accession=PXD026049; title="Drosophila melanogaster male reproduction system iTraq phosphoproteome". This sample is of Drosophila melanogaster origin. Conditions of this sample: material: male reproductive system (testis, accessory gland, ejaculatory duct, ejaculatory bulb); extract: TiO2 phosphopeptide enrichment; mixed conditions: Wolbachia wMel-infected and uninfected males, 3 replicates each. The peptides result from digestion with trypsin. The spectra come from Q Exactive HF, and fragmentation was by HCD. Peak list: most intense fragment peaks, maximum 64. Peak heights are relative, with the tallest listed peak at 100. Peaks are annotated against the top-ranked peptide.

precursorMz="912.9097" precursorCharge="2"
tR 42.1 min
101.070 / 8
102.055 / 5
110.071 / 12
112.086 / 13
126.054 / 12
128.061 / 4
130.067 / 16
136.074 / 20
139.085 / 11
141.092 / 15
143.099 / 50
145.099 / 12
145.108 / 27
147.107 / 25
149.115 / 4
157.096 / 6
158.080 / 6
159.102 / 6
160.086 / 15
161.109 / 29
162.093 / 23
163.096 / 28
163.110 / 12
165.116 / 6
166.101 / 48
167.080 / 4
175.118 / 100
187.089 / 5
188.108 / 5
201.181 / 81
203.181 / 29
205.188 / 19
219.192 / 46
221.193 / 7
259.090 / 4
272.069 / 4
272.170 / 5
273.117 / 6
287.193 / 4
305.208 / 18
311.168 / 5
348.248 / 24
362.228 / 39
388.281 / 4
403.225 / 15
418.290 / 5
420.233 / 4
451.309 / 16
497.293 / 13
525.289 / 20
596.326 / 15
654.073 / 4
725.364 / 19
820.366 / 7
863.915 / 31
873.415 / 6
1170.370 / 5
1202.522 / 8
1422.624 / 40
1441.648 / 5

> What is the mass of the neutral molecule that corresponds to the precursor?
Computed: 1823.805 Da. Method: (m/z − 1.00728) × 2.

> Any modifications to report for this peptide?
Yes: an iTRAQ 8-plex tag on the N-terminus, phosphorylation on S6 and carbamidomethylation on C8.

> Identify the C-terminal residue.
Arginine (R).

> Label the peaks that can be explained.
y(1)	175.12
y(3)	403.23
b(1)	362.23
b(2)	525.29
b(3)	596.33
b(4)	725.36
y(2)-NH3	273.12
y(10)-H3PO4	1202.52
a(2)	497.29
precursor-H3PO4^2+	863.92
immonium Q	101.07
immonium E	102.06
immonium R-NH3	112.09
immonium Y	136.07
cleaved tag	305.21

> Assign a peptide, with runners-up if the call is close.
(itraq8)-GYAELS(ph)QC(cam)ELDR (confidence 99%)

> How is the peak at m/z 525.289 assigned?
The ion observed at m/z 525.289 is b(2). It represents the first 2 residues (GY), charge 1+.

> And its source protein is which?
Cilia- and flagella-associated protein 45 (Dmel\CG5062, Q9W4E4), residues 113 to 124.